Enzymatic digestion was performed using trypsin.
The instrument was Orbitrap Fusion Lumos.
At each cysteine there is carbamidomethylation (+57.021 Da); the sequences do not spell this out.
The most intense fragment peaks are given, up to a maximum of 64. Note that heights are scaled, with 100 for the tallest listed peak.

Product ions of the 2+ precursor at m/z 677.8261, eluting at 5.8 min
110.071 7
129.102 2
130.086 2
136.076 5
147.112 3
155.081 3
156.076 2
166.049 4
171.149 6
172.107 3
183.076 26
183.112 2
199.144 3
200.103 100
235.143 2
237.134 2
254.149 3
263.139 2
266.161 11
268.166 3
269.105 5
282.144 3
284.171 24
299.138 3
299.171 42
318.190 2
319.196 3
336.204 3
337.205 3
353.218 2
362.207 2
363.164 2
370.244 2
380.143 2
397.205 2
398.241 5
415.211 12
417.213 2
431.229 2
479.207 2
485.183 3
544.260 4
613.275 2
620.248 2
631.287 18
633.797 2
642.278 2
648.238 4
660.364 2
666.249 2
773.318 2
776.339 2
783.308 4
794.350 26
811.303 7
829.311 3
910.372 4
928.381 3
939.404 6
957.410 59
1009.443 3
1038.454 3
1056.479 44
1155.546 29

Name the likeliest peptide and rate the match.
1. AQVVYYSEMHK (prob. 0.99)

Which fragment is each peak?
* 110.071 = immonium H
* 129.102 = y1-H2O
* 130.086 = y1-NH3
* 136.076 = immonium Y
* 147.112 = y1
* 171.149 = internal VV-CO
* 172.107 = a2
* 183.076 = b2-NH3
* 199.144 = internal VV
* 200.103 = b2
* 235.143 = internal VY-CO
* 263.139 = internal VY
* 266.161 = y2-H2O
* 269.105 = internal MH
* 282.144 = b3-NH3
* 284.171 = y2
* 299.171 = b3
* 362.207 = internal VVY
* 370.244 = a4
* 380.143 = internal YSE
* 398.241 = b4
* 415.211 = y3
* 479.207 = y7 2+
* 485.183 = internal SEMH
* 544.260 = y4
* 613.275 = y5-H2O
* 631.287 = y5
* 633.797 = y10-NH3 2+
* 776.339 = y6-H2O
* 794.350 = y6
* 939.404 = y7-H2O
* 957.410 = y7
* 1056.479 = y8
* 1155.546 = y9

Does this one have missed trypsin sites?
No.

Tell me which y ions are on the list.
y1, y2, y3, y4, y5, y6, y7, y8 and y9.